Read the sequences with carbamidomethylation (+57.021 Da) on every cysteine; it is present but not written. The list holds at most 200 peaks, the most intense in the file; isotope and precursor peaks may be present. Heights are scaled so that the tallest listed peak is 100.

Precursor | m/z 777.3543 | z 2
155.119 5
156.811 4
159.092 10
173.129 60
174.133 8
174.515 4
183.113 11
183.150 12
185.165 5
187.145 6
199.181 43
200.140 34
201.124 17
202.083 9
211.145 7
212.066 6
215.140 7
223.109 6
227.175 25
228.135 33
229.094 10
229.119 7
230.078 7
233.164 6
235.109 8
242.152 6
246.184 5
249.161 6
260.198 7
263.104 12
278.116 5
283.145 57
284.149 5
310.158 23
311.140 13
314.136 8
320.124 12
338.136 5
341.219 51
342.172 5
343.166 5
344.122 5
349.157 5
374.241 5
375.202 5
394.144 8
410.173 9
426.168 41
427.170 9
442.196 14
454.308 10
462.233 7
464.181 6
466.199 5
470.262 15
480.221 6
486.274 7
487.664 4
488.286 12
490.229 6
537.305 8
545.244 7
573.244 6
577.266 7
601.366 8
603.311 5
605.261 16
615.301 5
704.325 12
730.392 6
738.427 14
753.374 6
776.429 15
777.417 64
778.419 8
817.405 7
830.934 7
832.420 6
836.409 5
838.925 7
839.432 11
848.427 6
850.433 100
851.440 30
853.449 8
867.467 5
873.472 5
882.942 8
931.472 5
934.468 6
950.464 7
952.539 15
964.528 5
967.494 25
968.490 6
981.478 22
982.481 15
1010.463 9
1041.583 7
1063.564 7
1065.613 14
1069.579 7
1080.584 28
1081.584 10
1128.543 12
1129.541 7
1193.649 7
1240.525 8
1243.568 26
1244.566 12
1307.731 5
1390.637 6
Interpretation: YFDFMPTDQYVK (0.99)
Calculated mass: 1552.6908 Da
Mass error: +2.1 ppm
Precursor neutral mass: 1552.694 Da
Order not shown by the fragments: T7-D8, Q9-Y10, V11-K12
Ion assignments: 246.184 -> y2 | 537.305 -> y4 | 753.374 -> y6 | 850.433 -> y7 | 981.478 -> y8 | 1128.543 -> y9 | 1243.568 -> y10 | 1390.637 -> y11 | 311.140 -> b2 | 426.168 -> b3 | 573.244 -> b4 | 832.420 -> y7-18 | 283.145 -> a2 | 545.244 -> a4 | 314.136 -> int PTD | 394.144 -> int DFM | 410.173 -> int FDF | 442.196 -> int PTDQ | 605.261 -> int PTDQY | 704.325 -> int PTDQYV | 284.149 -> a2 13C | 427.170 -> b3 13C | 851.440 -> y7 13C | 982.481 -> y8 13C | 1129.541 -> y9 13C | 1244.566 -> y10 13C
Probably mixed in: ILNLLNNNDNIINDHINNLK (3+, m/z 777.75): 227.175 -> b2 | 260.198 -> y2 | 341.219 -> b3 | 374.241 -> y3 | 488.286 -> y4 | 601.366 -> y5 | 738.427 -> y6 | 967.494 -> y8 | 1080.584 -> y9

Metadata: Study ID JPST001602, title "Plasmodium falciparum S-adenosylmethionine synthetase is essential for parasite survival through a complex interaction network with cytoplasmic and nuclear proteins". Recorded for this sample: organism: Plasmodium falciparum; strain: NF54; extract: streptavidin pull-down of biotinylated proteins; method: nanoLC-MS/MS Orbitrap Exploris 480 DDA positive mode. Enzymatic digestion was performed using trypsin. MS2 fragmentation method: HCD.